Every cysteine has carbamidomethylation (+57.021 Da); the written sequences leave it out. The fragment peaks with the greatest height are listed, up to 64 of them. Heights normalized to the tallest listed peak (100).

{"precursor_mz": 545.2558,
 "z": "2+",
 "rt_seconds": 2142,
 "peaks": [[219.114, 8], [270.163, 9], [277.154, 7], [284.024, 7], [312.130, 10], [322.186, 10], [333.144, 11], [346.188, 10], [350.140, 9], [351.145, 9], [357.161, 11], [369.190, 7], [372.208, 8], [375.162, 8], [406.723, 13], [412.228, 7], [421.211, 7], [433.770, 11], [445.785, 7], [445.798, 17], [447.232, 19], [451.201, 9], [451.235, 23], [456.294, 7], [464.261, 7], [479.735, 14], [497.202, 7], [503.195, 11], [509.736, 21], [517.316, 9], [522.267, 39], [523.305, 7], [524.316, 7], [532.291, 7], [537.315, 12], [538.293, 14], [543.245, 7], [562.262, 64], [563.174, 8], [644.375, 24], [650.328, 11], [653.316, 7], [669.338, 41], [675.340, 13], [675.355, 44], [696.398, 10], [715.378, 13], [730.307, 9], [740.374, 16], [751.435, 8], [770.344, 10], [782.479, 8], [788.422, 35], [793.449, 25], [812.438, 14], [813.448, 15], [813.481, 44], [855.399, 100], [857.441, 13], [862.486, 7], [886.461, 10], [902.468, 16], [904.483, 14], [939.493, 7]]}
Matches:
  AYDAFAEFR: high, 99%
PTMs: none
Theoretical neutral mass: 1088.4927 Da
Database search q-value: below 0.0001
Organism: Brucella abortus
Order not fixed by the main ion series: F8-R9
Fragment annotation: 322.186 = y2 +FR; 451.235 = y3 +E; 522.267 = y4 +A; 669.338 = y5 +F; 740.374 = y6 +A; 855.399 = y7 +D; 509.736 = y8^2+ +Y; 350.140 = b3 +AYD; 497.202 = int. YDAF
Probably mixed in: WNILDTGNR, charge 2, m/z 544.78; its peaks: 447.232 = y4; 562.262 = y5; 675.340 = y6; 902.468 = y8

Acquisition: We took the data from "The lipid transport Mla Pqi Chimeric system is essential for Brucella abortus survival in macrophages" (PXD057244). The sample material stems from Brucella abortus. Peptides were generated by digestion with trypsin. The mass spectrometer was timsTOF Pro.